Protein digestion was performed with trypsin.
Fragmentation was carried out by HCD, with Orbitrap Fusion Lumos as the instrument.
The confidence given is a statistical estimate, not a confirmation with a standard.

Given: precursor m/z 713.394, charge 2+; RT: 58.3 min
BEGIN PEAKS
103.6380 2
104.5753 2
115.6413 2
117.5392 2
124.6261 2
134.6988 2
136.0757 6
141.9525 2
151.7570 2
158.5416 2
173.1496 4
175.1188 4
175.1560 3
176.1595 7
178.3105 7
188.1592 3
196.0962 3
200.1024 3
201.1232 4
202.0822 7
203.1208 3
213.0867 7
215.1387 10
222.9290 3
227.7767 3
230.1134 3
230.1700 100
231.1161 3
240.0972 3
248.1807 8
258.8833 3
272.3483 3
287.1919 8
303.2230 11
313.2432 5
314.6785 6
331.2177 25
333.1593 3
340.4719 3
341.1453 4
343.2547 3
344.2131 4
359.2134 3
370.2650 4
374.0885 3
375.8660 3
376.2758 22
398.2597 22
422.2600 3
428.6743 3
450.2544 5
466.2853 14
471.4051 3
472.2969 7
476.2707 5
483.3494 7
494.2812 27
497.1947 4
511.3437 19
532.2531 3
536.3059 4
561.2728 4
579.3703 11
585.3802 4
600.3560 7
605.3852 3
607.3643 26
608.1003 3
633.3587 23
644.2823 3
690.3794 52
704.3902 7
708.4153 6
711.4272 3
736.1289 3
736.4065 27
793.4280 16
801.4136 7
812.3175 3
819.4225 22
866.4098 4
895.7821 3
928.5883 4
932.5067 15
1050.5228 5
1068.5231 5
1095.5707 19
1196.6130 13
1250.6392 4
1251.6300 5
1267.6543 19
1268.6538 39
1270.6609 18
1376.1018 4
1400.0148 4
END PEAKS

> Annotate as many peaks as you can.
immonium Y = 136.08, whole tag = 230.17, a1 = 303.22, b1 = 331.22, y1 = 376.28, a2 = 466.29, b2-18 = 476.27, b2 = 494.28, y2 = 536.31, a3 = 579.37, b3 = 607.36, y3 = 633.36, y4 = 690.38, precursor-18^2 = 704.39, a4 = 708.42, b4 = 736.41, b5 = 793.43, y5-18 = 801.41, y5 = 819.42, y6 = 932.51, y7 = 1095.57

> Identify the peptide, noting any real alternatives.
[TMT6plex]-TYLEGPC[Carbamidomethyl]K[TMT6plex] - almost certain